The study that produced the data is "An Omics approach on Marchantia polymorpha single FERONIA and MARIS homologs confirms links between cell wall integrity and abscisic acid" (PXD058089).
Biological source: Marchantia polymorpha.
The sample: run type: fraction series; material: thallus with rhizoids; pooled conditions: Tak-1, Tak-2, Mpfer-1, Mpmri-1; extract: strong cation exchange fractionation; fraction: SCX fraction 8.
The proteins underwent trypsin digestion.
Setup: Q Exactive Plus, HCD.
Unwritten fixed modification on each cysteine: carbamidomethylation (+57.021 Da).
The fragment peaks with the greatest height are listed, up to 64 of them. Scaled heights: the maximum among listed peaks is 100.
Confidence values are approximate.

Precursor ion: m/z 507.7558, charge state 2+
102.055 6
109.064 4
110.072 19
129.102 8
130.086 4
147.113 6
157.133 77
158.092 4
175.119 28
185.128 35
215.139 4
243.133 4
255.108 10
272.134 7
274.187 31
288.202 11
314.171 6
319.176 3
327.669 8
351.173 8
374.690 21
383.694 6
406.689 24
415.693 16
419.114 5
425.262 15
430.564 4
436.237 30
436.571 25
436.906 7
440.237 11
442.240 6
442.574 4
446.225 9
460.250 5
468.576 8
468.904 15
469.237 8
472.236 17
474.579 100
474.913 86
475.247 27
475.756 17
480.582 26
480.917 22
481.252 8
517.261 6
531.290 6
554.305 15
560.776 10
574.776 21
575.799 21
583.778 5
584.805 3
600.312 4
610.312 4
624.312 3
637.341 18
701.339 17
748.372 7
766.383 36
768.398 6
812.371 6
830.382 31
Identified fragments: [(175.119, "y1"), (288.202, "y2"), (425.262, "y3"), (554.305, "y4"), (701.339, "y5"), (351.173, "y5 2+"), (830.382, "y6"), (415.693, "y6 2+"), (472.236, "y7 2+"), (185.128, "b2"), (314.171, "b3"), (158.092, "y1-NH3"), (637.341, "y5-CH4SO"), (319.176, "y5-CH4SO 2+"), (766.383, "y6-CH4SO"), (812.371, "y6-H2O"), (383.694, "y6-CH4SO 2+"), (406.689, "y6-H2O 2+"), (440.237, "y7-CH4SO 2+"), (157.133, "a2"), (475.756, "parent-CH4SO 2+"), (102.055, "imm E"), (110.072, "imm H")]
Plausible peptides:
  ALEM[Oxidation]EHLR (prob. 0.99)
Modifications: oxidation on M4 | Formula: C42H71N13O14S | Calculated mass: 1013.4964 Da | Bonds covered: 7 of 7 | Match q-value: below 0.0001 | From protein: Lipoxygenase (AXG93_4776s1140, A0A176VTJ9) | Observed mass: 1013.497 Da | Stretches of unproven order: none